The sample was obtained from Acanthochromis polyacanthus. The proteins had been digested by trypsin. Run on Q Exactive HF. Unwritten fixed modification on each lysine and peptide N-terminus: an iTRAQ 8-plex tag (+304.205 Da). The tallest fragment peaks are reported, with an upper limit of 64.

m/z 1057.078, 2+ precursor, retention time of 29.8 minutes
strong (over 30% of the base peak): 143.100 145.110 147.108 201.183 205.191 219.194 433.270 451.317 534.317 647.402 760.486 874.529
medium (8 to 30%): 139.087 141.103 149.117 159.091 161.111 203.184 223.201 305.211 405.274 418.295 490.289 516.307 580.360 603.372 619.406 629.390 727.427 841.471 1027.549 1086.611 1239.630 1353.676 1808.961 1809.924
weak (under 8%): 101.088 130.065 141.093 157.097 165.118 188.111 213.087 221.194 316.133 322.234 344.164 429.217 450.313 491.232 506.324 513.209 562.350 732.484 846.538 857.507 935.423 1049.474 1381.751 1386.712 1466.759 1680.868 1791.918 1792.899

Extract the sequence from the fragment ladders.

Charge 2+ and m/z 1057.078 put the neutral mass of the precursor at 2112.141 Da.

y ladder as read from the C-terminus, with water plus a proton (19.018) as the base:
y1 451.317: +432.299 = K(+304.21)
y2 580.360: +129.043 = E
y3 727.427: +147.067 = F
y4 841.471: +114.044 = N
y5 1027.549: +186.078 = W
y7 1239.630: +212.081 = possibly D + P
y8 1353.676: +114.046 = N
y9 1466.759: +113.083 = L/I
Between the last y ion and the whole peptide (MH+): 646.39 = possibly R + W, after taking off the terminal +304.21

b-ion ladder, read starting at the N-terminus, from a single proton (1.007):
b1 433.270: +432.263 = Q with the terminal +304.21
b2 534.317: +101.047 = T
b3 647.402: +113.085 = L/I
b4 760.486: +113.084 = L/I
b5 874.529: +114.043 = N
b7 1086.611: +212.082 = possibly D + P

So far the sequence reads QTLLN[gap 212.082]WNFEK, with masses in place of the unread parts. Mass does not tell L from I, so L stands for either.

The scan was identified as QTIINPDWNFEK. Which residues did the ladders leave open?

PD accounts for the 212.082 gap (calc. 212.080).
The whole peptide comes to 2112.147 Da, against 2112.141 measured.

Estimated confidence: very strong, 99%
What each peak is: y1 +K = 451.317; y2 +E = 580.360; y3 +F = 727.427; y4 +N = 841.471; y5 +W = 1027.549; y7 +PD = 1239.630; y8 +N = 1353.676; y9 +I = 1466.759; b1 +Q = 433.270; b2 +T = 534.317; b3 +I = 647.402; b4 +I = 760.486; b5 +N = 874.529; b7 +PD = 1086.611; y2-H2O = 562.350; b2-H2O = 516.307; b3-H2O = 629.390; b5-NH3 = 857.507; a1 = 405.274; a2 = 506.324; a3 = 619.406; a5 = 846.538; internal PD = 213.087; internal NPDW = 513.209; imm W = 159.091; cleaved tag = 305.211